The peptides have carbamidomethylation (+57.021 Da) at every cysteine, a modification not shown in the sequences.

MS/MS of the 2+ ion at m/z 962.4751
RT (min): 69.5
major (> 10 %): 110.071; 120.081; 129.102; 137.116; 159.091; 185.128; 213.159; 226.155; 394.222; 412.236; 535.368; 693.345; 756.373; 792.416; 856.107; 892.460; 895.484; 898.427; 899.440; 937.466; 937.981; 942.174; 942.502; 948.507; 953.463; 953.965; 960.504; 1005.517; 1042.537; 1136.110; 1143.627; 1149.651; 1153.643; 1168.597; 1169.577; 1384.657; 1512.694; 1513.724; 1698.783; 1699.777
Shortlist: {"KPWQSEYGGVVFGGWAR": "high, 99%"}
Formula: C91H126N24O23
Backbone bonds with an ion: 9 of 16
Protein: RNA helicase aquarius (AQR, O60306)
Taxon: Homo sapiens
Order not shown by the fragments: S5-E6, G9-V10, F12-R17
Fragment ions: 120.08 imm. F; 159.09 imm. W; 226.16 b_2; 394.22 b_3-H2O; 412.24 b_3; 693.35 y_6; 756.37 b_6; 792.42 y_7; 898.43 y_16^2; 948.51 y_9; 953.46 p-H2O^2; 953.97 p-NH3^2; 1005.52 y_10; 1168.60 y_11; 1384.66 y_13; 1512.69 y_14; 1698.78 y_15; 1699.78 y_15 13C

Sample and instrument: The material is from Homo sapiens. Sample conditions: extract: whole proteome; method: triplex SILAC (light/medium/heavy), basic reversed-phase fractionation, Q Exactive; silac mix: light lenalidomide 1 uM, medium lenalidomide 10 uM, heavy DMSO; fraction: 22. The experiment used HCD for fragmentation.